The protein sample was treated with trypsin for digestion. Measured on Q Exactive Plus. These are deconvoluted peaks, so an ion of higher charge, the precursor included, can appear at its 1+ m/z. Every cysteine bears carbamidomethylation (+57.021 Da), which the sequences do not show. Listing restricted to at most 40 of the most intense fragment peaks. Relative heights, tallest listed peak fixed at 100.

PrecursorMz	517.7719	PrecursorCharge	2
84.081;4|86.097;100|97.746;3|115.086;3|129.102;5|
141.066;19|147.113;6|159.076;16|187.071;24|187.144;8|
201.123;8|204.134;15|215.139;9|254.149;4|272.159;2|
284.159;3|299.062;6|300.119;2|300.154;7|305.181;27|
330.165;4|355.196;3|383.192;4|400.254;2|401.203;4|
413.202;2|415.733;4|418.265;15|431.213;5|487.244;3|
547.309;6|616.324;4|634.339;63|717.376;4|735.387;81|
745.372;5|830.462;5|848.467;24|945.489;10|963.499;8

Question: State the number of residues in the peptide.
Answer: Residues: 10.

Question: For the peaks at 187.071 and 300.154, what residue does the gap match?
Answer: For a gap of 113.083, the match is leucine or isoleucine (L/I), with residue mass 113.084.

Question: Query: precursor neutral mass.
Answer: By the relation M = (m/z − 1.00728) × 2, M is 1033.529 Da.

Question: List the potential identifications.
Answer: ADLTSELTGK (prob. 0.99)

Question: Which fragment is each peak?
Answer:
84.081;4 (imm. K-NH3)|86.097;100 (imm. L/I)|97.746;3 (unknown)|115.086;3 (unknown)|129.102;5 (y1-H2O)|
141.066;19 (unknown)|147.113;6 (y1)|159.076;16 (a2)|187.071;24 (b2)|187.144;8 (int. LT-CO)|
201.123;8 (unknown)|204.134;15 (y2)|215.139;9 (int. LT)|254.149;4 (unknown)|272.159;2 (a3)|
284.159;3 (unknown)|299.062;6 (unknown)|300.119;2 (unknown)|300.154;7 (b3)|305.181;27 (y3)|
330.165;4 (int. DLT)|355.196;3 (unknown)|383.192;4 (b4-H2O)|400.254;2 (y4-H2O)|401.203;4 (b4)|
413.202;2 (unknown)|415.733;4 (y8-H2O 2+)|418.265;15 (y4)|431.213;5 (int. LTSE)|487.244;3 (unknown)|
547.309;6 (y5)|616.324;4 (y6-H2O)|634.339;63 (y6)|717.376;4 (y7-H2O)|735.387;81 (y7)|
745.372;5 (unknown)|830.462;5 (y8-H2O)|848.467;24 (y8)|945.489;10 (y9-H2O)|963.499;8 (y9)

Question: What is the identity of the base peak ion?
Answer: At m/z 86.097 the ion is imm. L/I, which denotes the immonium ion of leucine or isoleucine.

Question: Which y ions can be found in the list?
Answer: y1, y2, y3, y4, y5, y6, y7, y8 and y9.

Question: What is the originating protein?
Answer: Uncharacterized protein (SAMN05444388_10270, A0A1M5IF02), residues 163 to 172.